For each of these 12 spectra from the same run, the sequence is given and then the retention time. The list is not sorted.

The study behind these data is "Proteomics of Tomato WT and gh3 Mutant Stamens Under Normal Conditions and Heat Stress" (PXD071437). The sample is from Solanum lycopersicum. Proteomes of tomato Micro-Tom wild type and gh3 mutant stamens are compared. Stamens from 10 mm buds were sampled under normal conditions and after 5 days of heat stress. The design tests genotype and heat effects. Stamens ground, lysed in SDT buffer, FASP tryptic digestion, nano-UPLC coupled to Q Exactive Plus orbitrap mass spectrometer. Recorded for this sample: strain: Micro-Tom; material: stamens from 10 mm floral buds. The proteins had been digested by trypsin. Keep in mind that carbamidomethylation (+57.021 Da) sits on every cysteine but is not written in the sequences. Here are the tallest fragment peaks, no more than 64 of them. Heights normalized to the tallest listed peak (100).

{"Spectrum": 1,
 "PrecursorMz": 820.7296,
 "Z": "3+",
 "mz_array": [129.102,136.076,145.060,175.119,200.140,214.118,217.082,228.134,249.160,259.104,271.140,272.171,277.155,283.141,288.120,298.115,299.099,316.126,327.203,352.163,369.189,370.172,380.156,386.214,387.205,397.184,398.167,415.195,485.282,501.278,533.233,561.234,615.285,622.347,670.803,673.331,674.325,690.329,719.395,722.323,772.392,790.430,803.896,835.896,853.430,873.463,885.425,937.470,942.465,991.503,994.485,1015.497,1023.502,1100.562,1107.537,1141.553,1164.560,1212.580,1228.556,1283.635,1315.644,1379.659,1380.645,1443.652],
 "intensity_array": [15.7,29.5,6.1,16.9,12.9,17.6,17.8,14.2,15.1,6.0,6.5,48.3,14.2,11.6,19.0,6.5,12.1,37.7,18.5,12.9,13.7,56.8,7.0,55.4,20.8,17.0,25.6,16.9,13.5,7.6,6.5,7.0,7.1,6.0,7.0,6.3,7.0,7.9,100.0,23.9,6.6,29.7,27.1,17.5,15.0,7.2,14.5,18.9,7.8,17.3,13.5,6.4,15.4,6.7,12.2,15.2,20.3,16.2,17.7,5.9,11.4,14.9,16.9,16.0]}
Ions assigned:
175.119 → y(1)
272.171 → y(2)
386.214 → y(3)
485.282 → y(4)
622.347 → y(5)
719.395 → y(6)
790.430 → y(7)
937.470 → y(8)
1228.556 → y(11)
1443.652 → y(13)
722.323 → y(13) 2+
835.896 → y(15) 2+
885.425 → y(16) 2+
1023.502 → y(18) 2+
145.060 → b(2)
259.104 → b(3)
316.126 → b(4)
415.195 → b(5)
369.189 → y(3)-NH3
387.205 → y(7)-NH3 2+
873.463 → y(8)-CH4SO
1107.537 → y(10)-CH4SO
1164.560 → y(11)-CH4SO
690.329 → y(13)-CH4SO 2+
803.896 → y(15)-CH4SO 2+
853.430 → y(16)-CH4SO 2+
991.503 → y(18)-CH4SO 2+
298.115 → b(4)-H2O
299.099 → b(4)-NH3
397.184 → b(5)-H2O
398.167 → b(5)-NH3
561.234 → b(6)-NH3
673.331 → b(7)-H2O
772.392 → b(8)-H2O
200.140 → internal NL-CO
214.118 → internal VN
228.134 → internal NL
249.160 → internal YL-CO
271.140 → internal NGV
277.155 → internal YL
327.203 → internal LVN
136.076 → imm. Y
Leading candidate: SGNGVYLVNLSQGSM[Oxidation]M[Oxidation]APHVNPR, 0.99
tR = 61.5 min

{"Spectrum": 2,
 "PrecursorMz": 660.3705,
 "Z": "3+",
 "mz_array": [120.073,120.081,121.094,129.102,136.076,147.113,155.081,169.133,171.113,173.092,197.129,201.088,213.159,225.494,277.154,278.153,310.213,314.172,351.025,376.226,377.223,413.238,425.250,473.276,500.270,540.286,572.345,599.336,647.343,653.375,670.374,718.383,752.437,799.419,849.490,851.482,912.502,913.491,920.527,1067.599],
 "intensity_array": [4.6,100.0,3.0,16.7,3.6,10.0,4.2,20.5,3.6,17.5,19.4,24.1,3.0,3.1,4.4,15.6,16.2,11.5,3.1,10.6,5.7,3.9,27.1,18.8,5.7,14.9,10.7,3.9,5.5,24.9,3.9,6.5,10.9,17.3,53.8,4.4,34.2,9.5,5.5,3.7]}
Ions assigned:
147.113 → y(1)
278.153 → y(2)
377.223 → y(3)
540.286 → y(4)
653.375 → y(5)
752.437 → y(6)
849.490 → y(7)
425.250 → y(7) 2+
920.527 → y(8)
1067.599 → y(9)
201.088 → b(2)
314.172 → b(3)
413.238 → b(4)
670.374 → b(6)
799.419 → b(7)
912.502 → b(8)
851.482 → b(15) 2+
129.102 → y(1)-H2O
173.092 → a(2)
169.133 → internal PV-CO
197.129 → internal PV
213.159 → internal IV
277.154 → internal LY
310.213 → internal PVL
376.226 → internal VLY
473.276 → internal PVLY
500.270 → internal KEEL
572.345 → internal PVLYV
120.081 → imm. F
136.076 → imm. Y
Leading candidate: AEIVKEELFAPVLYVMK, 0.99
tR = 98.8 min

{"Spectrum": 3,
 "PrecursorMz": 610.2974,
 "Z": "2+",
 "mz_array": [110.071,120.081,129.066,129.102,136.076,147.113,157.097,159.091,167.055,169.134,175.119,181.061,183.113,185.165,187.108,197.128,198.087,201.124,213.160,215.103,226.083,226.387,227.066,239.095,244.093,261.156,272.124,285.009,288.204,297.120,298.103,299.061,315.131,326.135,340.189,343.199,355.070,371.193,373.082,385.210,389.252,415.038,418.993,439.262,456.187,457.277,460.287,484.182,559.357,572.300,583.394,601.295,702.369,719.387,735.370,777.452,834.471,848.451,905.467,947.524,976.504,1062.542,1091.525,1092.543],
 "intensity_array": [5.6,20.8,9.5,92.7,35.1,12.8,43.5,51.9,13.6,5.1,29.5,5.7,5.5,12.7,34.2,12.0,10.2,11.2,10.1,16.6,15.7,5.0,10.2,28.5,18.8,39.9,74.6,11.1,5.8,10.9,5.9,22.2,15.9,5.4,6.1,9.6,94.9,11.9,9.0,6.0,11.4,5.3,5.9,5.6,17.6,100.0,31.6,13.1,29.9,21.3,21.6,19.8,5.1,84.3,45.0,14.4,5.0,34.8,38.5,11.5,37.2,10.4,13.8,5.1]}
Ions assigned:
175.119 → y(1)
288.204 → y(2)
389.252 → y(3)
460.287 → y(4)
559.357 → y(5)
719.387 → y(6)
905.467 → y(7)
976.504 → y(8)
1091.525 → y(9)
244.093 → b(2)
315.131 → b(3)
226.083 → b(2)-H2O
227.066 → b(2)-NH3
297.120 → b(3)-H2O
298.103 → b(3)-NH3
484.182 → b(4)-NH3
601.295 → p-H2O 2+
159.091 → imm. W
Leading candidate: QDAWCVATLR, 0.99
tR = 63.3 min

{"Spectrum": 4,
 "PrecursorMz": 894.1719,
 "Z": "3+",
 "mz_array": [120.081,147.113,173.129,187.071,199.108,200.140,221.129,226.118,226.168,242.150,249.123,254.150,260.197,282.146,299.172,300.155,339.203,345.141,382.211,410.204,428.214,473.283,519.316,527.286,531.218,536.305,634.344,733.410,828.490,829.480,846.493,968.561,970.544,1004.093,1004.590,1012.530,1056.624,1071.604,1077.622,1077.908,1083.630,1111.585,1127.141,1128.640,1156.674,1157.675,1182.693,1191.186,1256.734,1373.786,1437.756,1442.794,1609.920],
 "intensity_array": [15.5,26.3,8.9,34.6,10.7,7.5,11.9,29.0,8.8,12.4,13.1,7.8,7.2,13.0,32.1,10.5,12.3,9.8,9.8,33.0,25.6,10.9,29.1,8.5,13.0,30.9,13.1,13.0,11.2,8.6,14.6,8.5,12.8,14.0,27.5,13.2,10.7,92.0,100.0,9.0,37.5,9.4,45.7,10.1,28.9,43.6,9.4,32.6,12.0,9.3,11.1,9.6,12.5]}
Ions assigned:
147.113 → y(1)
260.197 → y(2)
519.316 → y(5)
634.344 → y(6)
733.410 → y(7)
846.493 → y(8)
1071.604 → y(10)
536.305 → y(10) 2+
968.561 → y(18) 2+
1004.093 → y(19) 2+
1077.622 → y(20) 2+
1127.141 → y(21) 2+
1191.186 → y(22) 2+
187.071 → b(2)
300.155 → b(3)
428.214 → b(4)
527.286 → b(5)
1609.920 → b(15)
828.490 → y(8)-H2O
829.480 → y(8)-NH3
282.146 → b(3)-H2O
410.204 → b(4)-H2O
1111.585 → b(10)-NH3
226.118 → internal PQ
242.150 → internal LQ
299.172 → internal GLQ
339.203 → internal LPQ
120.081 → imm. F
1004.590 → y(19) 2+ 13C
Leading candidate: EGLQVFANLRPATVLPQLVDASTLK, 0.99
tR = 106.2 min

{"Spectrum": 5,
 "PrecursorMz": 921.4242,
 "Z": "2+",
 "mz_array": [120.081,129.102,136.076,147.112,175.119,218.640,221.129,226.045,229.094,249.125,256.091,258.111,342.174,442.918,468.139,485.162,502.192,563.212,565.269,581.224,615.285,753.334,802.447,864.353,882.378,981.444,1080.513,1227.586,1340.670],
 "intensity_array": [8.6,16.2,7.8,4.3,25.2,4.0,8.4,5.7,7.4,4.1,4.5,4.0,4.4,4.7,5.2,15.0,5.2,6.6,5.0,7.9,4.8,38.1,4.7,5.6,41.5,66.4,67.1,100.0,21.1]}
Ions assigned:
175.119 → y(1)
565.269 → y(4)
753.334 → y(6)
882.378 → y(7)
981.444 → y(8)
1080.513 → y(9)
1227.586 → y(10)
1340.670 → y(11)
502.192 → b(5)
256.091 → b(3)-H2O
485.162 → b(5)-NH3
229.094 → internal NN
120.081 → imm. F
Leading candidate: GSENNLFVVEGMQFDR, 0.99
tR = 83.3 min

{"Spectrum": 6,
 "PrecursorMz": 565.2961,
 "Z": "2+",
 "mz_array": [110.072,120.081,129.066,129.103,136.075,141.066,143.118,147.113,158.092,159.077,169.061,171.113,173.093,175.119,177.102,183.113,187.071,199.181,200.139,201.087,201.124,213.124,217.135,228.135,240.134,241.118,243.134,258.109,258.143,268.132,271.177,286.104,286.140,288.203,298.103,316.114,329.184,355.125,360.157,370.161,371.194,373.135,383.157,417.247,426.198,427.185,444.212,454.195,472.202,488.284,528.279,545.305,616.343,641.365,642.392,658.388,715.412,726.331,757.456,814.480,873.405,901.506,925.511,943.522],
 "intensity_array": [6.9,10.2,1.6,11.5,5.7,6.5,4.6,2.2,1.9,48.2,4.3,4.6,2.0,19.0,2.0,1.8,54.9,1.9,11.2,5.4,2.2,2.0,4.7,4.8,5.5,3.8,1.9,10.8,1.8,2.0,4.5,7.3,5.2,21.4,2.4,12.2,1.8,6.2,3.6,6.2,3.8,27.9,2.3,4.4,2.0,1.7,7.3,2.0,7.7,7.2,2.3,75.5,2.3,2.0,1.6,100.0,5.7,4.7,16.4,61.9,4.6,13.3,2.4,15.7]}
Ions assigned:
175.119 → y(1)
288.203 → y(2)
417.247 → y(3)
488.284 → y(4)
545.305 → y(5)
658.388 → y(6)
757.456 → y(7)
814.480 → y(8)
943.522 → y(9)
187.071 → b(2)
316.114 → b(3)
373.135 → b(4)
472.202 → b(5)
158.092 → y(1)-NH3
271.177 → y(2)-NH3
528.279 → y(5)-NH3
641.365 → y(6)-NH3
925.511 → y(9)-H2O
169.061 → b(2)-H2O
298.103 → b(3)-H2O
355.125 → b(4)-H2O
454.195 → b(5)-H2O
159.077 → a(2)
444.212 → a(5)
129.066 → internal GA
143.118 → internal IG-CO
171.113 → internal IG
173.093 → internal AE-CO
201.087 → internal AE
243.134 → internal EL
258.109 → internal AEG
268.132 → internal EGV-H2O
286.140 → internal EGV
371.194 → internal IGAE
Leading candidate: DAEGVIGAELR, 0.99
tR = 59.3 min

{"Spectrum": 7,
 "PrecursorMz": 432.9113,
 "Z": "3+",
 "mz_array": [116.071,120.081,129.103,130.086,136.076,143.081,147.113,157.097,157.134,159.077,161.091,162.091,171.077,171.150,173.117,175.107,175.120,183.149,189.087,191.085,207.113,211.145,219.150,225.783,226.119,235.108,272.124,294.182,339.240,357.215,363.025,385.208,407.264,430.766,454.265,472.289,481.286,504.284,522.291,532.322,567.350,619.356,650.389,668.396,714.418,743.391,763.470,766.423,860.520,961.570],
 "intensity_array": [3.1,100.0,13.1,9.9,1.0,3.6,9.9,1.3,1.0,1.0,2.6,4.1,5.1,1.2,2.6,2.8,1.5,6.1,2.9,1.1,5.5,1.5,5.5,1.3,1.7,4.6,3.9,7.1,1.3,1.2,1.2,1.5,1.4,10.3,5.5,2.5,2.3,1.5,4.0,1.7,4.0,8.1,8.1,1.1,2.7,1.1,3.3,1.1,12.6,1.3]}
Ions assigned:
147.113 → y(1)
294.182 → y(2)
407.264 → y(3)
522.291 → y(4)
650.389 → y(5)
763.470 → y(6)
860.520 → y(7)
430.766 → y(7) 2+
961.570 → y(8)
481.286 → y(8) 2+
235.108 → b(2)
129.103 → y(1)-H2O
130.086 → y(1)-NH3
504.284 → y(4)-H2O
472.289 → y(8)-H2O 2+
207.113 → a(2)
161.091 → internal ST-CO
171.077 → internal ST-H2O
183.149 → internal PI-CO
189.087 → internal ST
211.145 → internal PI
339.240 → internal PIK
357.215 → internal IKD
454.265 → internal PIKD
567.350 → internal PIKDI
714.418 → internal PIKDIF
120.081 → imm. F
Leading candidate: FSTTPIKDIFK, 0.99
tR = 69.9 min

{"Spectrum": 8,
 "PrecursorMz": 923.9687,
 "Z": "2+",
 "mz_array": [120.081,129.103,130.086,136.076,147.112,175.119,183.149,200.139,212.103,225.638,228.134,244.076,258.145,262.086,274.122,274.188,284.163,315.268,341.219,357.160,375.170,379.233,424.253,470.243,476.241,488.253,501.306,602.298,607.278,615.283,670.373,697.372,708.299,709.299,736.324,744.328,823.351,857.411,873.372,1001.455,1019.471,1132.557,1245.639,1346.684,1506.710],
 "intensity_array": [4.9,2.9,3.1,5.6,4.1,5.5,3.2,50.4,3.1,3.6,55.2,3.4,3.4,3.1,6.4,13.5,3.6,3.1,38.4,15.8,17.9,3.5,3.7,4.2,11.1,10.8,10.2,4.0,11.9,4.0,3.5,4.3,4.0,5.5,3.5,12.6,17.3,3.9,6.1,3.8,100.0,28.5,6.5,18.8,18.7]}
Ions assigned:
147.112 → y(1)
607.278 → y(5)
736.324 → y(6)
823.351 → y(7)
1019.471 → y(9)
1132.557 → y(10)
1245.639 → y(11)
1346.684 → y(12)
1506.710 → y(13)
228.134 → b(2)
341.219 → b(3)
602.298 → b(5)
129.103 → y(1)-H2O
130.086 → y(1)-NH3
258.145 → y(2)-H2O
1001.455 → y(9)-H2O
697.372 → b(6)-H2O
200.139 → a(2)
244.076 → internal CT-H2O
262.086 → internal CT
274.122 → internal IC
284.163 → internal PVS
357.160 → internal ICT-H2O
375.170 → internal ICT
488.253 → internal LICT
615.283 → internal PVSEMA
Leading candidate: NLICTLLPVSEMAEEK, 0.99
tR = 93.6 min

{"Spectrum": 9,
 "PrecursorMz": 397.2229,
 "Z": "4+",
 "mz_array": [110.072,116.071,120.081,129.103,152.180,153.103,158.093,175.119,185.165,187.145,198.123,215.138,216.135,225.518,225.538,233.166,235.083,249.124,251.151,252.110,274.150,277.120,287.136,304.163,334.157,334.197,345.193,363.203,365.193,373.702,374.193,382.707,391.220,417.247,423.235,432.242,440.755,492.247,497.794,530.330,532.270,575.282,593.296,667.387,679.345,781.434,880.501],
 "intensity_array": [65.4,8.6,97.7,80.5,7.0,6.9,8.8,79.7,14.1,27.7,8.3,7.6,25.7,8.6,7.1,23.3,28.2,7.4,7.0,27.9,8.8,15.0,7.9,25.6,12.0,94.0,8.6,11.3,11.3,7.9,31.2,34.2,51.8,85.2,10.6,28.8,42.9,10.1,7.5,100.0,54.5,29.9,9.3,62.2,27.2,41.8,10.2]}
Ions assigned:
175.119 → y(1)
304.163 → y(2)
417.247 → y(3)
530.330 → y(4)
667.387 → y(5)
334.197 → y(5) 2+
781.434 → y(6)
391.220 → y(6) 2+
880.501 → y(7)
440.755 → y(7) 2+
216.135 → b(2)
363.203 → b(3)
492.247 → b(4)
593.296 → b(5)
158.093 → y(1)-NH3
287.136 → y(2)-NH3
382.707 → y(6)-NH3 2+
432.242 → y(7)-NH3 2+
198.123 → b(2)-H2O
345.193 → b(3)-H2O
575.282 → b(5)-H2O
187.145 → internal TL-CO
215.138 → internal TL
249.124 → internal FE-CO
251.151 → internal HL
252.110 → internal NH
277.120 → internal FE
365.193 → internal NHL
110.072 → imm. H
120.081 → imm. F
Leading candidate: SKFETLVNHLIER, 0.99
tR = 71.8 min

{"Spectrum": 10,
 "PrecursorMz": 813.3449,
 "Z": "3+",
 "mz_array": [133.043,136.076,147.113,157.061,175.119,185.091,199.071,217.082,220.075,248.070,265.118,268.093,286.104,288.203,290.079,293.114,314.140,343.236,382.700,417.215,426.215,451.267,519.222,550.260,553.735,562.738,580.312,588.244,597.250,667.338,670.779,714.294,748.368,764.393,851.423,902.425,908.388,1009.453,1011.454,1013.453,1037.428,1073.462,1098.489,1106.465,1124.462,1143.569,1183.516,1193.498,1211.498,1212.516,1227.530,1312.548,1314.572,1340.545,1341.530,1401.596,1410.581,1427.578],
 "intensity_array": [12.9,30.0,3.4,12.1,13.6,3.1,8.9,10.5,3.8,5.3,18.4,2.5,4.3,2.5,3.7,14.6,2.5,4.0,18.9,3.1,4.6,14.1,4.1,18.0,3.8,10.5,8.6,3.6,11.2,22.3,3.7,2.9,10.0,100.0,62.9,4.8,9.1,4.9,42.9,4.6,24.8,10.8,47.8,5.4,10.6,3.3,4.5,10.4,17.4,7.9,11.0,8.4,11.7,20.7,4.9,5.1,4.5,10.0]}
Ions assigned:
175.119 → y(1)
288.203 → y(2)
451.267 → y(3)
580.312 → y(4)
667.338 → y(5)
764.393 → y(6)
382.700 → y(6) 2+
851.423 → y(7)
426.215 → y(7) 2+
1011.454 → y(8)
1098.489 → y(9)
1227.530 → y(10)
1314.572 → y(11)
1401.596 → y(12)
1073.462 → y(18) 2+
293.114 → b(2)
550.260 → b(4)
748.368 → b(6)
908.388 → b(7)
1037.428 → b(8)
519.222 → b(8) 2+
1124.462 → b(9)
562.738 → b(9) 2+
1211.498 → b(10)
1340.545 → b(11)
670.779 → b(11) 2+
1427.578 → b(12)
714.294 → b(12) 2+
417.215 → y(7)-H2O 2+
1106.465 → b(9)-H2O
553.735 → b(9)-H2O 2+
1193.498 → b(10)-H2O
597.250 → b(10)-H2O 2+
265.118 → a(2)
1312.548 → a(11)
185.091 → internal SP
199.071 → internal ES-H2O
217.082 → internal ES
220.075 → internal SC-CO
248.070 → internal SC
290.079 → internal CE
133.043 → imm. C(cam)
136.076 → imm. Y
Leading candidate: YETRPTCESSESCSPSEYLR, 0.99
tR = 47.2 min

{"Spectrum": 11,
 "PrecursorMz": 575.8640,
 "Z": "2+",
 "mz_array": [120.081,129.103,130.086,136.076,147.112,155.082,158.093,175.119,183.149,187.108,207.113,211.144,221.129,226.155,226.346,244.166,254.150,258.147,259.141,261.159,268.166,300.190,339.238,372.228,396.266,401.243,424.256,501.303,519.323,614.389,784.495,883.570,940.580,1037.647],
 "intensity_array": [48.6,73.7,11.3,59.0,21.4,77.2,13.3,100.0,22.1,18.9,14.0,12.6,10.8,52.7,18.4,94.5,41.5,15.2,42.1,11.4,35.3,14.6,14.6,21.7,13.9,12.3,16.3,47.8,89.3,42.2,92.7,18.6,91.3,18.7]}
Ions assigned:
147.112 → y(1)
244.166 → y(2)
501.303 → y(5)
614.389 → y(6)
784.495 → y(8)
883.570 → y(9)
940.580 → y(10)
519.323 → y(11) 2+
211.144 → b(2)
268.166 → b(3)
424.256 → b(5)
129.103 → y(1)-H2O
130.086 → y(1)-NH3
226.155 → y(2)-H2O
339.238 → y(3)-H2O
183.149 → a(2)
155.082 → internal PG
254.150 → internal PGV
258.147 → internal IGS
Leading candidate: LPGVGLIGSLPK, 0.99
tR = 81.5 min

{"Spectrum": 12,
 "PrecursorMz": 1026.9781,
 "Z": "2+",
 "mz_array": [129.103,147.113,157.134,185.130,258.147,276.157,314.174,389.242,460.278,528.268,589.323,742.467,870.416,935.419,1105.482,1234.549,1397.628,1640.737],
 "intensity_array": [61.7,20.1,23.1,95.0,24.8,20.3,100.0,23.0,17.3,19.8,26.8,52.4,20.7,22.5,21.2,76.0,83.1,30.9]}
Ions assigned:
147.113 → y(1)
276.157 → y(2)
389.242 → y(3)
460.278 → y(4)
589.323 → y(5)
1105.482 → y(9)
1234.549 → y(10)
1640.737 → y(13)
185.130 → b(2)
314.174 → b(3)
528.268 → b(5)
129.103 → y(1)-H2O
258.147 → y(2)-H2O
157.134 → a(2)
Leading candidate: LAEVDKYEEEEEEALEK, 0.99
tR = 60.4 min